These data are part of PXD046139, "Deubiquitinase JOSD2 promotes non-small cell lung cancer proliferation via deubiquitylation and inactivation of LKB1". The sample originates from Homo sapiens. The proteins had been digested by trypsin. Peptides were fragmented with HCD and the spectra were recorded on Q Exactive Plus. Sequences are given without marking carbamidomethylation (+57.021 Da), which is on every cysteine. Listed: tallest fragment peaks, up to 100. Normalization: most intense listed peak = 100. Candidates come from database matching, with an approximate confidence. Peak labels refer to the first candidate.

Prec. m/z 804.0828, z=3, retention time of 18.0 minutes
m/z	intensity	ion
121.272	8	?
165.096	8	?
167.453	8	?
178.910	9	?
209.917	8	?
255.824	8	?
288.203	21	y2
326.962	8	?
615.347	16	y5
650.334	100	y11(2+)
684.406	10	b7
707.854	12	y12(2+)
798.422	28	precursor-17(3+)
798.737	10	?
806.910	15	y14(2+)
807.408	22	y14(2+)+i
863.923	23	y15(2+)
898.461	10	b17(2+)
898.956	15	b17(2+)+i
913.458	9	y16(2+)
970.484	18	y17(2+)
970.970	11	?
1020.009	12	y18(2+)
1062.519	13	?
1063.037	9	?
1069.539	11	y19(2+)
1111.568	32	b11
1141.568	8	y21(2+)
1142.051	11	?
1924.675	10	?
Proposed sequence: KGSVVNVNPTN(deam)TRPQSDTPEIR
P(correct): 99%
Intensity explained: 75% | Measured neutral mass: 2409.227 Da